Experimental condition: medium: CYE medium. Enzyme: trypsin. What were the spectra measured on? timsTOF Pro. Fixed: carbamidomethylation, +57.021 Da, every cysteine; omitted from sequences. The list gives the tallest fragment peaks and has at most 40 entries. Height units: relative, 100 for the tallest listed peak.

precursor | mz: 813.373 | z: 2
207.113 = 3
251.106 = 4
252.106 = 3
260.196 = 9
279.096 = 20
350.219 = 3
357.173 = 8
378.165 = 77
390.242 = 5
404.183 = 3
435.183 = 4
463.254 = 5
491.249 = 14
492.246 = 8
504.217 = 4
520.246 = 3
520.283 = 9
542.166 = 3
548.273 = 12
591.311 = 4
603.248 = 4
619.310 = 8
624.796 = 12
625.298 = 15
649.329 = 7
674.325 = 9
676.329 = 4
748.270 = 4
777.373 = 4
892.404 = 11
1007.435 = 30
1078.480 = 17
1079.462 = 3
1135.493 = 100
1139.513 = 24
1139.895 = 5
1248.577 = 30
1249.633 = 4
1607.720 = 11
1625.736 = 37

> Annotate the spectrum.
y(2) +LK: 260.196
y(4) +ME: 520.283
y(5) +E: 649.329
y(6) +Q: 777.373
y(7) +D: 892.404
y(8) +D: 1007.435
y(8)^2: 504.217
y(9) +A: 1078.480
y(10) +G: 1135.493
y(11) +L: 1248.577
y(11)^2: 624.796
y(12)^2 +V: 674.325
b(2) +YD: 279.096
b(3) +V: 378.165
b(4) +L: 491.249
b(5) +G: 548.273
b(6) +A: 619.310
a(2): 251.106
a(4): 463.254
a(6): 591.311
precursor: 1625.736
y(11)^2 13C: 625.298

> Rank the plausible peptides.
1. YDVLGADDQEMELK (prob. 0.99)

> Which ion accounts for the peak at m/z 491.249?
m/z 491.249 represents b(4), namely the first 4 residues (YDVL), charge 1+.

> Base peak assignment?
Identity of m/z 1135.493: y(10) - the last 10 residues (GADDQEMELK), charge 1+.

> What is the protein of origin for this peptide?
Cytochrome c oxidase cbb3-type subunit 3 (SAMN05444388_105283, A0A1M7BGB3), residues 148 to 161 (other genes whose proteins hold it: 1).